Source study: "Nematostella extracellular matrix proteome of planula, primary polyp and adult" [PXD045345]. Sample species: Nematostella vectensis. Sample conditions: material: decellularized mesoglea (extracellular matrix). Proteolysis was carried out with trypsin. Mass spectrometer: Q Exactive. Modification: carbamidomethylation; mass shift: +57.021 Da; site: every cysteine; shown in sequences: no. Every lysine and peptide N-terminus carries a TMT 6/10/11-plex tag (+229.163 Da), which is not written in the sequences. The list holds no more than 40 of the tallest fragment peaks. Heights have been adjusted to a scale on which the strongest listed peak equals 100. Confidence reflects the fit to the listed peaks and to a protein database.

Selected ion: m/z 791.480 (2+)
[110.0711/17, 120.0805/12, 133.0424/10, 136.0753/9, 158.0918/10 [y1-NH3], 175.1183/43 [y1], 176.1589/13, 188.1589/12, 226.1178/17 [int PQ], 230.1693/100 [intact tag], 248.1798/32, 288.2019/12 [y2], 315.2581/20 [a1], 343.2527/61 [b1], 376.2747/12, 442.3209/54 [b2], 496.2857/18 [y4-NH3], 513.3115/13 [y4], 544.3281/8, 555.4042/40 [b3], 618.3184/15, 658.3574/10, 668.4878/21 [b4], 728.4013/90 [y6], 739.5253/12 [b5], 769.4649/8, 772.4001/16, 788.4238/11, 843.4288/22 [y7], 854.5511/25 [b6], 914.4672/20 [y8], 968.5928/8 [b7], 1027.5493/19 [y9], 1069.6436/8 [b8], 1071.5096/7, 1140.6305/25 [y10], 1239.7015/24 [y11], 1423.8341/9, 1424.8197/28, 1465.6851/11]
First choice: LVIIAN[+0.9840]NTPQLR (99%)
Mods: deamidation on N6 | Monoisotopic mass: 1580.9453 Da | Protein match: Large ribosomal subunit protein eL30 (NEMVEDRAFT_v1g180772, A7RQD8) | Residues: 45-56 | Neutral mass: 1580.945 Da